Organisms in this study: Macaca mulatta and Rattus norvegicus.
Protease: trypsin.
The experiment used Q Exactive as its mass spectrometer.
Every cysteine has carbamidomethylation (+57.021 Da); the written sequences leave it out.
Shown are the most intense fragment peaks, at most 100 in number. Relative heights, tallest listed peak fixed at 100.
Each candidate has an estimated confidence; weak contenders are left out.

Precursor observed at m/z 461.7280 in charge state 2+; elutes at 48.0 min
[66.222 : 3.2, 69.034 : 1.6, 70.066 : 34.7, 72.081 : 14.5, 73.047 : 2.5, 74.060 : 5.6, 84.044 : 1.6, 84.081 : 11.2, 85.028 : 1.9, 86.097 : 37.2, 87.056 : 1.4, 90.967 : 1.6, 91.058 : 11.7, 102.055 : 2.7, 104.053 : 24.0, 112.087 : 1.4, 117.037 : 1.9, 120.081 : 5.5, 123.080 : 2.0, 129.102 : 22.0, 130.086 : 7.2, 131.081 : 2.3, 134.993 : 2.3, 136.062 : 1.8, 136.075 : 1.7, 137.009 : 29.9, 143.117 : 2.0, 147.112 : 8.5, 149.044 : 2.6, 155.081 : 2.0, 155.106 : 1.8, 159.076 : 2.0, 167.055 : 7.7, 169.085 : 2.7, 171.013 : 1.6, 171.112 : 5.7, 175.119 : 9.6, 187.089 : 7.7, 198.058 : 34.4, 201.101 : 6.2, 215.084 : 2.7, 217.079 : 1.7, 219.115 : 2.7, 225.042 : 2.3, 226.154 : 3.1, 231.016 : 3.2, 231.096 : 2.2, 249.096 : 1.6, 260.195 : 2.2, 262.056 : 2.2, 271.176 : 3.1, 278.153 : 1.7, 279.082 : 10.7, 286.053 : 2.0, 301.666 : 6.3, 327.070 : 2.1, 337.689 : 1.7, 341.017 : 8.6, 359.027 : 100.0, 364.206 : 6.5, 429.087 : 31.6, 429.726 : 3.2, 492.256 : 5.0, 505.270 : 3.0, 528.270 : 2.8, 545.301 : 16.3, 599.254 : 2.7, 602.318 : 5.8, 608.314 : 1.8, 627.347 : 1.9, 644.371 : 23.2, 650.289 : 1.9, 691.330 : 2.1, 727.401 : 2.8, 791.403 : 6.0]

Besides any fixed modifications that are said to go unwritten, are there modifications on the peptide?
Yes (oxidation on M2).

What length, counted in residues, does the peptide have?
The peptide is 8 residues long.

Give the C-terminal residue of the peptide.
K, that is, lysine.

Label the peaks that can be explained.
| m/z | ion |
|---|---|
| 147.11 | y1 |
| 260.20 | y2 |
| 545.30 | y5 |
| 644.37 | y6 |
| 791.40 | y7 |
| 279.08 | b2 |
| 129.10 | y1-H2O |
| 130.09 | y1-NH3 |
| 528.27 | y5-NH3 |
| 627.35 | y6-NH3 |
| 727.40 | y7-CH4SO |
| 215.08 | b2-CH4SO |
| 599.25 | b6-CH4SO |
| 429.73 | precursor-CH4SO++ |
| 72.08 | imm V |
| 84.08 | imm K-NH3 |
| 86.10 | imm L/I |
| 87.06 | imm N |
| 104.05 | imm M |

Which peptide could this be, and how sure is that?
MM(+15.99)VGNNLK
Confidence in the match: 95%
Could also be: M(+15.99)MVGNNLK, 5%
Localization is not certain.

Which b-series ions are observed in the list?
b2.

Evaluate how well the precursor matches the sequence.
Calculated m/z: 461.7279; error: +0.3 ppm.